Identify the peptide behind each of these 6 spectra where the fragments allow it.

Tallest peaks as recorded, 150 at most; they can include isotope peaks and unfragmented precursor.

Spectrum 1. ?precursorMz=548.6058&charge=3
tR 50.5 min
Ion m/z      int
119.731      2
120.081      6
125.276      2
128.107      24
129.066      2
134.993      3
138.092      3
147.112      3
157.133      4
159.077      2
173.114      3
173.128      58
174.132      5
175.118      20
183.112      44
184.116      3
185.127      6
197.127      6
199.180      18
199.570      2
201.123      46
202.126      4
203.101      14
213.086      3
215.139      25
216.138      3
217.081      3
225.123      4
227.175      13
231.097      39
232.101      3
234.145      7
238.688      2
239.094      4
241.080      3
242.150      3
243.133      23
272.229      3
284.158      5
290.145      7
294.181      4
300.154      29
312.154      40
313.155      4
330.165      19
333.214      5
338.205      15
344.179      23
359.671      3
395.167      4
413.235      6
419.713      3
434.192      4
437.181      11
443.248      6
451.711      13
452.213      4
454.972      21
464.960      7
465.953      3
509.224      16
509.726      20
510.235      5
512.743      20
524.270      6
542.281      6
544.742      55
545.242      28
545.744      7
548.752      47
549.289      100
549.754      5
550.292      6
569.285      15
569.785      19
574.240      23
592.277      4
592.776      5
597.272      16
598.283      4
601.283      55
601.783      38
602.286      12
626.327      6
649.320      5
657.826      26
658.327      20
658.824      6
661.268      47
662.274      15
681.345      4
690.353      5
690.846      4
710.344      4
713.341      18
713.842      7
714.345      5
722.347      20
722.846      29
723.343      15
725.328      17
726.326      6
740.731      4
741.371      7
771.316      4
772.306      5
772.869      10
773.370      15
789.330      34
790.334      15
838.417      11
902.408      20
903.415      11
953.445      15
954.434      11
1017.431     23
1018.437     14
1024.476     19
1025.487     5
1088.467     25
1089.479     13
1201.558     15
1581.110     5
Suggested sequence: VTEILADIQSHM[+15.9949]DR
Estimated confidence: 99%
Could also be: none
Explained intensity: 78% | Protein: Tripartite motif-containing protein 44 (TRIM44, Q96DX7)
Assignments:
  173.128 a2
  544.742 y9^2
  601.283 y10^2
  661.268 y5
  201.123 b2
  183.112 b2-18
  312.154 b3-18
  231.097 int. TE
  601.783 y10^2 13C
  789.330 y6
  300.154 int. LAD
  722.846 y12^2 13C
  545.242 y9^2 13C
  657.826 y11^2
  1088.467 y9
  215.139 int. EI-28
  243.133 int. EI
  344.179 int. TEI
  574.240 y4
  1017.431 y8
  509.726 y8^2 13C
  902.408 y7
  512.743 y9-64^2
  658.327 y11^2 13C
  722.347 y12^2
  175.118 y1
  330.165 b3
  1024.476 y9-64
  569.785 y10-64^2 13C
  199.180 int. IL-28
  713.341 y12-18^2
  725.328 y6-64
  509.224 y8^2
  597.272 y5-64
  1201.558 y10
  723.343 y12^2 13C2
  662.274 y5 13C
  773.370 y13^2 13C
  953.445 y8-64
  569.285 y10-64^2
  790.334 y6 13C
  203.101 int. TE-28
  1018.437 y8 13C
  451.711 y7^2
  1089.479 y9 13C
  227.175 int. IL
  602.286 y10^2 13C2
  903.415 y7 13C
  838.417 y7-64
  437.181 y3
  772.869 y13^2
  290.145 y2
  713.842 y12-18^2 13C
  545.744 y9^2 13C2
  658.824 y11^2 13C2
  726.326 y6-64 13C
  443.248 b4
  413.235 int. ILAD
  185.127 int. LA
  772.306 y6-17
  1025.487 y9-64 13C
  174.132 a2 13C
  714.345 y12-18^2 13C2
  592.776 y10-17^2
  157.133 int. LA-28
  202.126 b2 13C
  771.316 y6-18
  592.277 y10-18^2
  452.213 y7^2 13C
  313.155 b3-18 13C
  225.123 int. EI-18
  395.167 y6^2
  242.150 int. IQ
  213.086 int. TE-18
  419.713 y7-64^2
  184.116 b2-18 13C
  232.101 int. TE 13C

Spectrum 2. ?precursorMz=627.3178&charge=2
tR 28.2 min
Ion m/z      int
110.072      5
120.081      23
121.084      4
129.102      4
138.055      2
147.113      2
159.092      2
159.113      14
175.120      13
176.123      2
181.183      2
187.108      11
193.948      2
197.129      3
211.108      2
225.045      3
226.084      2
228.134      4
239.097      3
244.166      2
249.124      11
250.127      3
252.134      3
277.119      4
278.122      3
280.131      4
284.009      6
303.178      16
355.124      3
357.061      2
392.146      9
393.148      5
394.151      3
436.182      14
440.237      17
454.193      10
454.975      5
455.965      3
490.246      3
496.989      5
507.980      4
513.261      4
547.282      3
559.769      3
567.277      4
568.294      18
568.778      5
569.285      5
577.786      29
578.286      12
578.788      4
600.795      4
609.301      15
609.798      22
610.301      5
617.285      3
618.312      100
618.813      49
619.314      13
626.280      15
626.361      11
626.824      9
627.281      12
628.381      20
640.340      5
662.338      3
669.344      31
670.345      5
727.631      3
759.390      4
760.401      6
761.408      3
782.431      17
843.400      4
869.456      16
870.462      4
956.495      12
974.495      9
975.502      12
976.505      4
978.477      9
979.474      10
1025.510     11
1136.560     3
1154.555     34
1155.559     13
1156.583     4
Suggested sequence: HC[+57.0215]SSLTKHQR
Estimated confidence: 45%
Could also be: none
Assignments:
  618.312 parent-18^2
  618.813 parent-18^2 13C
  440.237 y3
  303.178 y2
  619.314 parent-18^2 13C2
  175.120 y1
  110.072 immonium H
  176.123 y1 13C

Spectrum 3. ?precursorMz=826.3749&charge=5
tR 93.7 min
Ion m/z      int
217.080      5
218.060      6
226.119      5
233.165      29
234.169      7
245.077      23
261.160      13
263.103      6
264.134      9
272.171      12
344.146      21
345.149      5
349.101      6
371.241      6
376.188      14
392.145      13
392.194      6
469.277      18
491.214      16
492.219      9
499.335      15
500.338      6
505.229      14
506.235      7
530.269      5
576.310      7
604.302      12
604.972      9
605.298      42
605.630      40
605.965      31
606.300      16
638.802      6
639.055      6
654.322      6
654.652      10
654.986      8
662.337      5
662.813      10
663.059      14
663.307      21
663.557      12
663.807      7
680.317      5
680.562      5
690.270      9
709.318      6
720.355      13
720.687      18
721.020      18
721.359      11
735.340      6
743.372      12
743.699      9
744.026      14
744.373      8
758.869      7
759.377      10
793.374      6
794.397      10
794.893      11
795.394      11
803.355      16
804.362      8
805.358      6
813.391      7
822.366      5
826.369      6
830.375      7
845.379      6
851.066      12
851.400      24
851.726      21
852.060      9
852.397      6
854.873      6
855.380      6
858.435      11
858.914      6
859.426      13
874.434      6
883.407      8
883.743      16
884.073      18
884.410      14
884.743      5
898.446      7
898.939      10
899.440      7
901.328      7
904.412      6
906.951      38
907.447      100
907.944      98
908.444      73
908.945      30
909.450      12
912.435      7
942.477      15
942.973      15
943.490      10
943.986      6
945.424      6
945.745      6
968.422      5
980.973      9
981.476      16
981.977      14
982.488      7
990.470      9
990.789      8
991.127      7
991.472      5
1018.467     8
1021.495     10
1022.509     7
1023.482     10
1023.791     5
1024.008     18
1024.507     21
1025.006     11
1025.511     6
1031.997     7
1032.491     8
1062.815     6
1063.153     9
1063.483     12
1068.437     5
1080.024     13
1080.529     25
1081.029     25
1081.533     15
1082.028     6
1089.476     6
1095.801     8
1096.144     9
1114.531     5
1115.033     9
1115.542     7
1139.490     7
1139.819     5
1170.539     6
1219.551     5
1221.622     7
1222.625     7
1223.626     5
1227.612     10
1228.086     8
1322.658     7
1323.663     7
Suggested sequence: RIFDEVM[+15.9949]GC[+57.0215]FSDSPPQSPTFPEAGHTSLYDEDKVPR
Estimated confidence: 90%
Could also be: none
Explained intensity: 45% | Protein: Acetyl-CoA carboxylase 1 (ACACA, Q13085)
Assignments:
  907.447 b7
  908.444 b7 13C
  605.298 y16^3
  605.630 y16^3 13C
  605.965 y16^3 13C2
  1080.529 y19^2 13C
  1081.029 y19^2 13C2
  344.146 int. DEV
  720.687 y19^3 13C
  721.020 y19^3 13C2
  981.476 y17^2 13C
  491.214 int. FDEV
  606.300 y16^3 13C3
  499.335 y4
  1081.533 y19^2 13C3
  505.229 int. IFDE
  376.188 int. IFD
  981.977 y17^2 13C2
  720.355 y19^3
  392.145 int. FDE
  1080.024 y19^2
  272.171 y2
  909.450 b7 13C2
  743.372 b6-17
  858.435 y7
  721.359 y19^3 13C3
  794.893 y14^2 13C
  795.394 y14^2 13C2
  794.397 y14^2
  759.377 y13^2 13C
  898.939 y16-17^2
  1021.495 y8
  654.652 y17^3 13C
  980.973 y17^2
  492.219 int. PEAGH
  1115.033 y20-17^2
  654.986 y17^3 13C2
  744.373 b6-17 13C
  1323.663 y11 13C
  1221.622 y10
  1222.625 y10 13C
  899.440 y16-17^2 13C
  1322.658 y11
  506.235 int. IFDE 13C
  1115.542 y20-17^2 13C
  758.869 y13^2
  898.446 y16-18^2
  654.322 y17^3
  371.241 y3
  858.914 y15^2
  500.338 y4 13C
  1114.531 y20-18^2
  1223.626 y10 13C2
  345.149 int. DEV 13C

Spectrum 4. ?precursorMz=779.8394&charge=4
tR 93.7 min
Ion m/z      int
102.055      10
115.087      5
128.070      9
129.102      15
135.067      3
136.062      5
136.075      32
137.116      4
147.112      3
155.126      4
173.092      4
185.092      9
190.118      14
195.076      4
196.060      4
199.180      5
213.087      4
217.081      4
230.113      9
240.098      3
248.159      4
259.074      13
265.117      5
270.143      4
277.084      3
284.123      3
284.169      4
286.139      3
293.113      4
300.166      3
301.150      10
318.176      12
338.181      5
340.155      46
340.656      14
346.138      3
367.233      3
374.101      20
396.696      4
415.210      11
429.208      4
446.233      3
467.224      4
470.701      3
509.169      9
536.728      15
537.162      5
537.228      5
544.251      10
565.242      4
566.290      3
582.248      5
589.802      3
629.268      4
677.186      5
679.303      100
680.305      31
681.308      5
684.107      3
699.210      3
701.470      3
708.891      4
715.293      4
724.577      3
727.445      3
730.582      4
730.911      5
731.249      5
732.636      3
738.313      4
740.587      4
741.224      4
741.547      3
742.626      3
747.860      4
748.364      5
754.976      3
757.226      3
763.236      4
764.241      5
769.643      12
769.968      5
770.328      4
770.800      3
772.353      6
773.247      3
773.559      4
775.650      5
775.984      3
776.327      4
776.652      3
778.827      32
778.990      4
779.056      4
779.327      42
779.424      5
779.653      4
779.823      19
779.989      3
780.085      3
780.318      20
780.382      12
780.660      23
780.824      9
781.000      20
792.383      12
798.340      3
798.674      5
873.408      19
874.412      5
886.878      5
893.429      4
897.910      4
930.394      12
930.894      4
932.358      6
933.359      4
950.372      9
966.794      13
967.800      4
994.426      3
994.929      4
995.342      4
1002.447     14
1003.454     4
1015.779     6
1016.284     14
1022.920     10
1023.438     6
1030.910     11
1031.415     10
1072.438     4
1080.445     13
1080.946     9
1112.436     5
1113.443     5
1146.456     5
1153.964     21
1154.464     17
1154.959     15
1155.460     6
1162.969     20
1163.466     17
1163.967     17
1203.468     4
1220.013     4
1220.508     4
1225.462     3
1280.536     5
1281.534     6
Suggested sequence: PNKDTSENADGQSDENKDDYTIPDEYR
Estimated confidence: 90%
Could also be: none
Explained intensity: 44% | Protein: Matrin-3 (MATR3, P43243)
Assignments:
  679.303 y5
  340.155 y5^2
  136.075 immonium Y
  680.305 y5 13C
  1153.964 b21-18^2
  1162.969 b21^2
  1163.466 b21^2 13C
  1163.967 b21^2 13C2
  1154.464 b21-18^2 13C
  1154.959 b21-18^2 13C2
  536.728 b10^2
  340.656 y5^2 13C
  1080.445 y18^2
  930.394 y15^2
  792.383 y6
  1030.910 b19^2
  1022.920 y17^2
  102.055 immonium E
  1031.415 b19^2 13C
  185.092 int. PD-28
  1080.946 y18^2 13C
  772.353 b7
  1155.460 b21-18^2 13C3
  338.181 y2
  886.878 y14^2
  265.117 int. YT
  1112.436 b20^2
  775.650 b21^3
  681.308 y5 13C2
  582.248 y4
  537.228 b10^2 13C
  629.268 b12^2
  893.429 y7
  213.087 int. PD
  195.076 b2-17
  467.224 y3
  293.113 int. EY
  930.894 y15^2 13C
  396.696 y6^2
  565.242 b11^2
  1072.438 b10
  217.081 int. DT
  994.929 y16^2 13C
  994.426 y16^2
  775.984 b21^3 13C
  470.701 b9-17^2

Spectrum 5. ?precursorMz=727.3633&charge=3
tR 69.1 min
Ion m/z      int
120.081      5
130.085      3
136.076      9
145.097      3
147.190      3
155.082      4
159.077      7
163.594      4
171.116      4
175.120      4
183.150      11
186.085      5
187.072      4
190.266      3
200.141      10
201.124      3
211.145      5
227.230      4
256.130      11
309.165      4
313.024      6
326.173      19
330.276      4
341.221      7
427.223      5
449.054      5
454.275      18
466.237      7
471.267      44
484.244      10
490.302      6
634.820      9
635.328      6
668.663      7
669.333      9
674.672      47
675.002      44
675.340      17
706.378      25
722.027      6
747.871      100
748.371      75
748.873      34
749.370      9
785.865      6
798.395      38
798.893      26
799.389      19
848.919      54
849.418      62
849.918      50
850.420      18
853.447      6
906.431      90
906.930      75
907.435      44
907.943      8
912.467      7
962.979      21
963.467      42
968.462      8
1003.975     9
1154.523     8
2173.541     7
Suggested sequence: TGPLDTTPEGRPGEVSDAPQR
Estimated confidence: 90%
Could also be: none
Explained intensity: 79% | Protein: Cellular communication network factor 6 (CCN6, O95389)
Assignments:
  747.871 y14^2
  906.431 y17^2
  906.930 y17^2 13C
  748.371 y14^2 13C
  849.418 y16^2 13C
  848.919 y16^2
  849.918 y16^2 13C2
  674.672 y19^3
  675.002 y19^3 13C
  907.435 y17^2 13C2
  471.267 y4
  798.395 y15^2
  748.873 y14^2 13C2
  798.893 y15^2 13C
  962.979 y18^2
  326.173 int. PLD
  799.389 y15^2 13C2
  850.420 y16^2 13C3
  675.340 y19^3 13C2
  183.150 int. PL-28
  256.130 b3
  484.244 b5
  634.820 y12^2
  749.370 y14^2 13C3
  907.943 y17^2 13C3
  466.237 b5-18
  159.077 b2
  211.145 int. PL
  427.223 int. PLDT
  175.120 y1
  155.082 int. GP
  187.072 int. EG

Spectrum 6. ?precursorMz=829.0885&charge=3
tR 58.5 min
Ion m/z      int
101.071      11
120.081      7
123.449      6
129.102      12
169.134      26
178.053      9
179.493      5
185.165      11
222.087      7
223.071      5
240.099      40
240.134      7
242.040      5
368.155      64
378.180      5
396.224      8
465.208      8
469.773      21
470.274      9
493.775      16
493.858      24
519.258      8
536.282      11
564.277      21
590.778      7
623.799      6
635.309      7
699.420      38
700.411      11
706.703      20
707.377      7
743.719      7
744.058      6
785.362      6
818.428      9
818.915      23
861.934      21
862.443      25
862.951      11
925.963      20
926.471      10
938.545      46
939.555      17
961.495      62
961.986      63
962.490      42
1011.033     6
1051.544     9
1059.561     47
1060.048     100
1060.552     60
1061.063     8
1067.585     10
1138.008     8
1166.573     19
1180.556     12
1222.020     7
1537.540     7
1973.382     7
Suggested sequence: [-17.0265]-QQQPVAQSYGGYKEPAAPVSIQR
Estimated confidence: 90%
Could also be: none
Explained intensity: 51% | Protein: LIM and SH3 domain protein 1 (LASP1, Q14847)
Assignments:
  368.155 b3
  961.495 y18^2
  1059.561 y20^2
  938.545 y9
  240.099 b2
  699.420 y6
  862.443 y16^2 13C
  469.773 y9^2
  861.934 y16^2
  564.277 b5
  925.963 y17^2
  706.703 y20^3
  939.555 y9 13C
  536.282 a5
  101.071 immonium Q
  862.951 y16^2 13C2
  926.471 y17^2 13C
  1067.585 y10
  470.274 y9^2 13C
  818.428 y15^2
  465.208 b4
  396.224 int. QPVA
  222.087 b2-18
  240.134 int. PAA
  635.309 b6
  1011.033 y19^2
  223.071 b2-17

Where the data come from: Source species: Homo sapiens. Acquired with HCD fragmentation.